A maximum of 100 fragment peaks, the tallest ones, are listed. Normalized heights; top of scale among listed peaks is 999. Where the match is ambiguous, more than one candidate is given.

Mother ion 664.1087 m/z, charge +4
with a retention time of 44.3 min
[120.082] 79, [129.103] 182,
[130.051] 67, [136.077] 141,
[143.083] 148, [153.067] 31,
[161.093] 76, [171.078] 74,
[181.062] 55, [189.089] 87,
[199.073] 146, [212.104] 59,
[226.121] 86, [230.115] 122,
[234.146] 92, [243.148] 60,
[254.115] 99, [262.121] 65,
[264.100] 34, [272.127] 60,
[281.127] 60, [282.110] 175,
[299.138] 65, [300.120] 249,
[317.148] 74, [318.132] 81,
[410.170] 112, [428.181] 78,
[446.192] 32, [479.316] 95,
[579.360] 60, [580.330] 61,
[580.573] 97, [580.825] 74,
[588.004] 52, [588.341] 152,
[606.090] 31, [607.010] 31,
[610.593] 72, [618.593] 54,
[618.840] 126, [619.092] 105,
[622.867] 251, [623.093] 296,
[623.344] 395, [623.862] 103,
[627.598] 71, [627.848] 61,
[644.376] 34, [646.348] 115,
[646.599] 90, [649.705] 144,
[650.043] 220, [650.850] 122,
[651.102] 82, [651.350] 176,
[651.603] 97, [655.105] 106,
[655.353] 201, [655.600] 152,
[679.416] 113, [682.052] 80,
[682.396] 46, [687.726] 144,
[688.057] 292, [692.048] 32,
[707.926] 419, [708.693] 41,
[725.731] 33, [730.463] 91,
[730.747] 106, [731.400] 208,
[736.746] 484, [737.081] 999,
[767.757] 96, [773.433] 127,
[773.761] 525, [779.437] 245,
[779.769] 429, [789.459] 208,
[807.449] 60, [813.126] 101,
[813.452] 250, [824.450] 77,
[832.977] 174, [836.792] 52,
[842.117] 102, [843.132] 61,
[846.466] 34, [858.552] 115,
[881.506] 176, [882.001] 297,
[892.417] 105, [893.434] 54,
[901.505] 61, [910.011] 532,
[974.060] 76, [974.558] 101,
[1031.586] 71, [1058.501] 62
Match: [Acetyl]-SSTQFNKGPSYGLSAEVKNRLLSK [99%]
Modifications: acetylation on the N-terminus
Calculated mass: 2652.3871 Da
Precursor mass error: +7.0 ppm
Protein's organism: Homo sapiens
Peak assignments:
y20+++ iso1	737.081
y17++	910.011
y20+++	736.746
y21+++ iso1	779.769
y13++	707.926
y16++ iso1	882.001
y19+++ iso1	688.057
y11++	622.867
b3-H2O	300.120
y21+++	779.437
y18+++ iso1	650.043
y14++	789.459
y1-H2O	129.103
y16++	881.506
y15++	832.977
b2-H2O	199.073
y19+++	687.726
y18+++	649.705
immonium Y	136.077
y7	858.552
y12++	679.416
b8	892.417
y23+++	842.117
y22+++	813.126
y18++ iso1	974.558
y8++	479.316
y2	234.146
y6	730.463
a2	189.089
b3	318.132
immonium F	120.082
b4-H2O	428.181
y15-NH3++	824.450
y18++	974.060
STQ internal	317.148
b1	130.051
STQ-H2O internal	299.138
b10-H2O	1058.501
y17-NH3++	901.505
y10++	579.360
y16+++	588.004
b4	446.192
y17+++	607.010

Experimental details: Derived from Homo sapiens. Enzymatic digestion was performed using trypsin. These are HCD spectra.